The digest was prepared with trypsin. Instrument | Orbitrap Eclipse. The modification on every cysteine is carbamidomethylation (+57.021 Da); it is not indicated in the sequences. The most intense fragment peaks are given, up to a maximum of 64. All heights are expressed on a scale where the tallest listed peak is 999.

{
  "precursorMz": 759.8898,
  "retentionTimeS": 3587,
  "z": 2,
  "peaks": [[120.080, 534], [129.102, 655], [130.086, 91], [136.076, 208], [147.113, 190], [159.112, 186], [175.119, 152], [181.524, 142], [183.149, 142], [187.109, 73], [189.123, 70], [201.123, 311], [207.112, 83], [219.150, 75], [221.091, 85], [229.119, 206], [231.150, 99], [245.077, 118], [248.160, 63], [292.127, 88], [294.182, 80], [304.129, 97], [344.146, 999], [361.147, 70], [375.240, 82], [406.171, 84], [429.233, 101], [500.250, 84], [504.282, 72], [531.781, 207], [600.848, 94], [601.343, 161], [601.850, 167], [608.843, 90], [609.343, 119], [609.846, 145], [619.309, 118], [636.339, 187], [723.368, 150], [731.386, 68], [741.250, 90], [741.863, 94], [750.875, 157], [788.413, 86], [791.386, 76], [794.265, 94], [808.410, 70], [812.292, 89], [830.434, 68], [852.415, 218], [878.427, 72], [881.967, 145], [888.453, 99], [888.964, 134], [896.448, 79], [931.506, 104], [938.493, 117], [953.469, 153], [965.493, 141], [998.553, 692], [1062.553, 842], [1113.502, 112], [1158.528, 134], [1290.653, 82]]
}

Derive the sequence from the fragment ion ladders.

The 2+ precursor ion, m/z 759.8898, has neutral mass 1517.765 Da.

y ladder as read from the C-terminus, with water plus a proton (19.018) as the base:
y1 147.113: +128.095 = K
y2 248.160: +101.047 = T
y? 636.339: +388.179 = a gap (residues unknown)
y? 723.368: +87.029 = S
y? 852.415: +129.047 = E
y? 965.493: +113.078 = L/I
y? 1062.553: +97.060 = P
y? 1290.653: +228.100 = possibly D + L/I, or E + V, or M + P, or N + N
From the last y ion to the intact peptide (MH+): 228.12 = possibly D + L/I, or E + V

b ions in order from the N-terminus, measured from a proton (1.007):
b2 229.119: +228.112 = possibly D + L/I, or E + V, or M + P
b3 344.146: +115.027 = D
b? 1158.528: +814.382 = a gap (residues unknown)
Going from the last b ion to the whole peptide (MH+ minus water): 342.23 = a gap (residues unknown)

Given the precursor mass, the b ion at 344.146 and the y ion at 1062.553 break bonds that are 113.08 apart: L/I
Given the precursor mass, the b ion at 1158.528 and the y ion at 636.339 break bonds that are 275.09 apart: possibly M(+15.99) + Q
Given the precursor mass, the b ion at 1158.528 and the y ion at 248.160 break bonds that are 113.09 apart: L/I

These steps get as far as {228.112}DLPLES{275.09}LTK, leaving the gaps open. Mass does not tell L from I, so L stands for either.

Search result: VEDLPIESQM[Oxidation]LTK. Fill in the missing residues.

VE accounts for the 228.112 gap (calc. 228.111).
QM[Oxidation] accounts for the 275.09 gap (calc. 275.094).
Whole peptide: calculated 1517.765 Da, measured 1517.765.

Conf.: near certain, 99%
Fragment ions:
129.10,y1-H2O
130.09,y1-NH3
147.11,y1
201.12,a2
229.12,b2
248.16,y2
344.15,b3
531.78,y9²⁺
619.31,y5-NH3
636.34,y5
723.37,y6
750.88,prec-H2O²⁺
788.41,y7-CH4SO
852.42,y7
965.49,y8
998.55,y9-CH4SO
1062.55,y9
1158.53,b10
1290.65,y11